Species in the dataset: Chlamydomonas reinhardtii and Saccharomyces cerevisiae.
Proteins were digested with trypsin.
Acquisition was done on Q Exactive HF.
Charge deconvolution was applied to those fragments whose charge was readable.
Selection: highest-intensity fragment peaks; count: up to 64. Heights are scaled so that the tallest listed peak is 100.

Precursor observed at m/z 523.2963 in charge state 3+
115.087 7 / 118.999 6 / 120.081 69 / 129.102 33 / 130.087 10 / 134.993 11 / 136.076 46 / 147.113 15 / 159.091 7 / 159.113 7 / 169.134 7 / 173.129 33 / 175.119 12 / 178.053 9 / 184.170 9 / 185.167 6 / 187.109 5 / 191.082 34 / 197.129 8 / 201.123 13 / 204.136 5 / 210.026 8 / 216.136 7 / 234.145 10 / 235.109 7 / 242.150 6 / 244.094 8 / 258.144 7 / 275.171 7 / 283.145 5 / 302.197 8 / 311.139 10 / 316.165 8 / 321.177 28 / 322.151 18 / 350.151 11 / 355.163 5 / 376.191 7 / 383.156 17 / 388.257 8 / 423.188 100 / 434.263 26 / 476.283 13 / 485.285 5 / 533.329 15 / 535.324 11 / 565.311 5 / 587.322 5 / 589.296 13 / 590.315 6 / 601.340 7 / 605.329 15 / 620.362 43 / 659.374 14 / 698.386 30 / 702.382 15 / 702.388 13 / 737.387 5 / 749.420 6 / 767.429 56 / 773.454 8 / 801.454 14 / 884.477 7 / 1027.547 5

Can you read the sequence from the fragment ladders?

The precursor m/z of 523.2963 at charge 3+ translates to a neutral mass of 1566.867 Da.

Take water plus a proton (19.018) as the start and read the y series from the C-terminus:
y1 147.113: +128.095 = K
y2 234.145: +87.032 = S
y3 321.177: +87.032 = S
y4 434.263: +113.086 = L/I
y5 533.329: +99.066 = V
y6 620.362: +87.033 = S
y7 767.429: +147.067 = F
Remaining mass between the last y ion and MH+: 800.45 = a stretch of undetermined residues

b ladder, starting at 1.007 for a proton, read from the N-terminus:
b2 201.123: +200.116 = possibly L/I + S, or T + V
b4 476.283: +275.160 = possibly F + K
b5 605.329: +129.046 = E
b6 702.382: +97.053 = P
b7 801.454: +99.072 = V

Sequence with mass gaps: <200.116><275.160>EPVFSVLSSK. L is written for L/I.

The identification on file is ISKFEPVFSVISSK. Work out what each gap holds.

Gap 200.116 -> IS (200.116)
Gap 275.160 -> KF (275.163)
Its calculated mass is 1566.866 Da, and the precursor gives 1566.867.

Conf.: 99%
Assignments: 120.081 Imm-F | 129.102 y1-H2O | 130.087 y1-NH3 | 147.113 y1 | 159.113 internal SV-CO | 169.134 internal PV-CO | 173.129 a2 | 187.109 internal SV | 197.129 internal PV | 201.123 b2 | 216.136 y2-H2O | 234.145 y2 | 235.109 internal FS | 321.177 y3 | 434.263 y4 | 476.283 b4 | 533.329 y5 | 587.322 b5-H2O | 605.329 b5 | 620.362 y6 | 702.382 b6 | 749.420 y7-H2O | 767.429 y7 | 773.454 a7 | 801.454 b7